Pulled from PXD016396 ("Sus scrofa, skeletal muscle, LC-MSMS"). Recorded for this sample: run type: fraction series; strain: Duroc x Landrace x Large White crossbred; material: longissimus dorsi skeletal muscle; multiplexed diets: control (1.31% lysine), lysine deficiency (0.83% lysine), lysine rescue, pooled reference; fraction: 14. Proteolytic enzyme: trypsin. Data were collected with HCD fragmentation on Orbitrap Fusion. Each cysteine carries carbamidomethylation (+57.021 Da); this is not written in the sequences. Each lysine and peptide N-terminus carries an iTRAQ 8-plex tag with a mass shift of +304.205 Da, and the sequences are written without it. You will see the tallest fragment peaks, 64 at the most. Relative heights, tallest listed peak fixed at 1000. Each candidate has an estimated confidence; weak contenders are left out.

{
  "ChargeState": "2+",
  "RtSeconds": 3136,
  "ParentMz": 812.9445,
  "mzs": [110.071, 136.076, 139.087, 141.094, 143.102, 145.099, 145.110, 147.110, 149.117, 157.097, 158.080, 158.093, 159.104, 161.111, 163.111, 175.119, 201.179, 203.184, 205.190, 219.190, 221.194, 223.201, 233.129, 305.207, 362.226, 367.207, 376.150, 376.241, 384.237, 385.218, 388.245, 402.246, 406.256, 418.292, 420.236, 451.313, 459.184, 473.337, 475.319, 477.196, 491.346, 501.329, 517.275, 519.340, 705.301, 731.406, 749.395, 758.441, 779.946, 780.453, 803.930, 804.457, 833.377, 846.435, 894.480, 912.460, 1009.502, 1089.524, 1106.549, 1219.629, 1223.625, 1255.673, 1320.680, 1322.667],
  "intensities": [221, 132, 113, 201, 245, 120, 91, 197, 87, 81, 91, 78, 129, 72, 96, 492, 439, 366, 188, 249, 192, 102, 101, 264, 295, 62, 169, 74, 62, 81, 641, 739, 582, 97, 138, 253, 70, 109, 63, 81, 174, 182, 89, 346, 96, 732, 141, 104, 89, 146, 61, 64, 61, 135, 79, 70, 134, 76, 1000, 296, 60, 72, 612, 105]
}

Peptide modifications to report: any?
Nope.

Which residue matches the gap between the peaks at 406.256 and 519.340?
The separation is 113.084, consistent with leucine or isoleucine (L/I) at residue mass 113.084.

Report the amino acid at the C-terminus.
R = arginine.

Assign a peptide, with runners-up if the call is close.
1. TLPYDTLDQVR, probability 0.99

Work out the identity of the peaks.
1106.549 is y9, 402.246 is y3, 731.406 is y6, 406.256 is b1, 175.119 is y1, 519.340 is b2, 1219.629 is y10, 501.329 is b2-H2O, 491.346 is a2, 376.150 is internal PYD, 846.435 is y7, 1009.502 is y8, 136.076 is Y immonium, 517.275 is y4, 477.196 is internal PYDT, 385.218 is y3-NH3, 894.480 is b5, 158.093 is y1-NH3, 1089.524 is y9-NH3, 384.237 is y3-H2O, 803.930 is precursor-H2O++, 1223.625 is b8

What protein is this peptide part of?
NADH-ubiquinone oxidoreductase 75 kDa subunit, mitochondrial (NDUFS1, A0A8D1AAL8), residues 655 to 665 (shared; other genes: 3).

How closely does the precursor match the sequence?
m/z calculated: 812.9460. Resulting error: -1.9 ppm.

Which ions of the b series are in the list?
b1, b2, b5 and b8.